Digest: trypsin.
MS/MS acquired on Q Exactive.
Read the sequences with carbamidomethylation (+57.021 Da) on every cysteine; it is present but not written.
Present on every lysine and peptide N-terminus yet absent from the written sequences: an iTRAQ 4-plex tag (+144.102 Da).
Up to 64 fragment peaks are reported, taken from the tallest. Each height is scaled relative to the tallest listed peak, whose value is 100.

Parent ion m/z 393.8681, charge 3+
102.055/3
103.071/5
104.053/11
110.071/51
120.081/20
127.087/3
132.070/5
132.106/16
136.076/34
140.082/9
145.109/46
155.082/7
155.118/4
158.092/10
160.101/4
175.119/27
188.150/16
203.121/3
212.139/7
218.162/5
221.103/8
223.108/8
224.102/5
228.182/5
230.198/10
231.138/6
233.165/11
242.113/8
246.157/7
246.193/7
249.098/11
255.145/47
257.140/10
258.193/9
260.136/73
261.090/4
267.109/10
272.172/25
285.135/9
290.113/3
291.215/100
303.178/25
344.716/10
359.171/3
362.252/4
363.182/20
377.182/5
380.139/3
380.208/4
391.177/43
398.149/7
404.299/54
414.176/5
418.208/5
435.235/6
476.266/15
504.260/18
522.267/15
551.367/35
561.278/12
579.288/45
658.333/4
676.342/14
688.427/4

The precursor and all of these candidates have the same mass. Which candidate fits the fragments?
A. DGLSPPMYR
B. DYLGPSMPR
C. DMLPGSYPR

The answer is C.

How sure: 99%
Peak assignments: 104.053 [immonium M], 127.087 [int(PG-CO)], 136.076 [immonium Y], 145.109 [whole tag], 155.082 [int(PG)], 158.092 [y1-NH3], 175.119 [y1], 224.102 [int(PGS-H2O)], 242.113 [int(PGS)], 255.145 [y2-NH3], 260.136 [b1], 272.172 [y2], 363.182 [a2], 391.177 [b2], 418.208 [y3-NH3], 435.235 [y3], 476.266 [a3], 504.260 [b3], 522.267 [y4], 561.278 [y5-H2O], 579.288 [y5], 658.333 [b5], 676.342 [y6]